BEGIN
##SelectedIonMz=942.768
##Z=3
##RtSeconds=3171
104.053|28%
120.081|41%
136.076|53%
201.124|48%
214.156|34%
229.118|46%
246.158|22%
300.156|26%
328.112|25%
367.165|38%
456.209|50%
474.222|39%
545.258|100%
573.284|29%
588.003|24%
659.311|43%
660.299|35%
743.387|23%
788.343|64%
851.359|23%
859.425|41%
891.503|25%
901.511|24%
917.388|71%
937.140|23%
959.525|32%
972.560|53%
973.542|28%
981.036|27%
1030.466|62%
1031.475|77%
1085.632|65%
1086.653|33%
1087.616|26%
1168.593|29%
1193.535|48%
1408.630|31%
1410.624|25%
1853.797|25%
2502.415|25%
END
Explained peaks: y5+ (545.258) | y6+ +N (659.311) | y7+ +E (788.343) | y8+ +E (917.388) | y9+ +L (1030.466) | y10+ +Y (1193.535) | y12+ +TN (1408.630) | b2+ +EV (229.118) | b5+ +SSA (474.222) | b6+ +V (573.284) | b9+ +SQA (859.425) | b5-H2O+ (456.209) | a2+ (201.124) | int. PDD (328.112) | imm M (104.053) | imm Y (136.076) | y9+ M+1 (1031.475)
ID: EVSSAVSQAVSEMLTNYLEENPDDAK
Probability correct: 90%
Calculated monoisotopic mass: 2825.2913 Da
Species: Cellulophaga lytica

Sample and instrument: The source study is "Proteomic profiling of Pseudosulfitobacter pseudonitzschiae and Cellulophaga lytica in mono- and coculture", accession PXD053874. Species listed for the study: Cellulophaga lytica and Pseudosulfitobacter pseudonitzschiae. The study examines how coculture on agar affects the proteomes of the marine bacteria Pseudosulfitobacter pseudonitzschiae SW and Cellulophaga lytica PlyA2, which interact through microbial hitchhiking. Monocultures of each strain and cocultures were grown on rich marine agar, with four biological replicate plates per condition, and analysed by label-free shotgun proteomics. Recorded for this sample: material: cells from agar colonies; medium: RMAR agar (1.2% agar). Digestion protease: trypsin. The instrument in this experiment was Orbitrap Exploris 480; ions were fragmented by HCD.